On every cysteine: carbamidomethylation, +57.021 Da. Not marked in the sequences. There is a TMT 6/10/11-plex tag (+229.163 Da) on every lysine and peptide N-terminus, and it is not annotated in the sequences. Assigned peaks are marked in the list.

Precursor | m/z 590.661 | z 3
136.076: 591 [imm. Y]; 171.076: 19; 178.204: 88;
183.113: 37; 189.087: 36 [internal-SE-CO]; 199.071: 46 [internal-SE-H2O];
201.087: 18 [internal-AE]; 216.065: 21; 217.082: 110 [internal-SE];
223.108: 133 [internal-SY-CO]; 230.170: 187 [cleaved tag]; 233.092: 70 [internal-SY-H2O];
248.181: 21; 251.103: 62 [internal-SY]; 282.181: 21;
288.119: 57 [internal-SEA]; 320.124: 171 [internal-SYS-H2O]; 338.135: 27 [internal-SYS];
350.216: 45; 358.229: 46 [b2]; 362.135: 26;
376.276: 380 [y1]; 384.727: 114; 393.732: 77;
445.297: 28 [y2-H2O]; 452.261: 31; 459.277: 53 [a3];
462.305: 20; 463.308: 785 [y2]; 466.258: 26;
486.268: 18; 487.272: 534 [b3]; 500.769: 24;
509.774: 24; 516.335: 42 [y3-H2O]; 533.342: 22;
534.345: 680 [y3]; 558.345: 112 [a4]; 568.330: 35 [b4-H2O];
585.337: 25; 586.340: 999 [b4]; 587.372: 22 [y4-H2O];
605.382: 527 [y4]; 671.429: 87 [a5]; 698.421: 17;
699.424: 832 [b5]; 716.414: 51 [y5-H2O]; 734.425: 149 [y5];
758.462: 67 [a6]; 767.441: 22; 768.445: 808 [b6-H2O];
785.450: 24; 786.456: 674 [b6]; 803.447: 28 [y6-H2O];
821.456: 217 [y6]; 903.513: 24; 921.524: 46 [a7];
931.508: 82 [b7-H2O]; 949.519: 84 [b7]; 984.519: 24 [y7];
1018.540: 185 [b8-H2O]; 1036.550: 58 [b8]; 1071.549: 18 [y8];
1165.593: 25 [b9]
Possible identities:
* GAEVLSYSEAASK, 0.99
Molecular formula: C72[13C]8H130N16[15N]2O26 | Explained intensity: 92% | Backbone bonds with an ion: 11 of 12 | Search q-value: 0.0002 | From protein: Metalloreductase STEAP4 (Steap4, Q923B6) | Neutral mass: 1768.961 Da | Order taken from the database: G1-A2

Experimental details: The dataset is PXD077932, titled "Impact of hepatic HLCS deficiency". Sample from Mus musculus. Experimental condition: run type: fraction series; material: liver; genotype: Hlcs floxed; time: 24 h fasted; tmt mix: eGFP-injected control and iCre-injected Hlcs liver knockout; fraction: 1. Digestion of the proteins employed trypsin. The measurements used Orbitrap Fusion Lumos as the mass spectrometer and HCD for fragmentation.